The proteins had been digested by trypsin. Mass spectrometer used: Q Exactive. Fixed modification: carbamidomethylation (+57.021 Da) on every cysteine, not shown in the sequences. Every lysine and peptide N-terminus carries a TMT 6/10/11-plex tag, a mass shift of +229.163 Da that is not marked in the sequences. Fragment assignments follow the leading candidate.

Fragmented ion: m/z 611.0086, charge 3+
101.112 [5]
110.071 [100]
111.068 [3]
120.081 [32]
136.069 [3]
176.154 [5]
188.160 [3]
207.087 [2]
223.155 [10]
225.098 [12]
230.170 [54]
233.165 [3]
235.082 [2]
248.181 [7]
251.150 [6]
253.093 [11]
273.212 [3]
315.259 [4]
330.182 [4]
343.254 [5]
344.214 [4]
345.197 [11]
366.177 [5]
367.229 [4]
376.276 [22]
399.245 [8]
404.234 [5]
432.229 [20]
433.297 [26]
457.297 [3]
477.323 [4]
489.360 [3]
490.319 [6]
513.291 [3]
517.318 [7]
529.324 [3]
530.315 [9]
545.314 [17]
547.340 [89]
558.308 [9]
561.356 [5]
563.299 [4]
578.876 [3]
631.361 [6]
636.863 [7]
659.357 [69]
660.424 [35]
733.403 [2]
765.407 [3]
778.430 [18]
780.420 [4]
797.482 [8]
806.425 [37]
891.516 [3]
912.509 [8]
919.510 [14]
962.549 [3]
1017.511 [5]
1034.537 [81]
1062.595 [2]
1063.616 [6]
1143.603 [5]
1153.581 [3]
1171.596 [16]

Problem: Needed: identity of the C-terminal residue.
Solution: Lysine, written K.

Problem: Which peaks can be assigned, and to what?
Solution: 376.276 y(1) +K; 433.297 y(2) +G; 547.340 y(3) +N; 660.424 y(4) +I; 797.482 y(5) +H; 399.245 y(5)²⁺; 912.509 y(6) +D; 345.197 b(1) +D; 432.229 b(2) +S; 545.314 b(3) +I; 659.357 b(4) +N; 806.425 b(5) +F; 919.510 b(6) +L; 1034.537 b(7) +D; 1171.596 b(8) +H; 530.315 y(3)-NH3; 1017.511 b(7)-NH3; 1153.581 b(8)-H2O; 404.234 a(2); 517.318 a(3); 631.361 a(4); 778.430 a(5); 891.516 a(6); 1143.603 a(8); 223.155 int. HI-CO; 225.098 int. DH-CO; 251.150 int. HI; 253.093 int. DH; 366.177 int. LDH; 110.071 H immonium; 120.081 F immonium; 230.170 cleaved tag

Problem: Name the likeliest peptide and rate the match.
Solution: DSINFLDHINGK (near certain, 99%)

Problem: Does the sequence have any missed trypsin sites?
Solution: No, none.

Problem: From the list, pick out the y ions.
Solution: y1, y2, y3, y4, y5 and y6.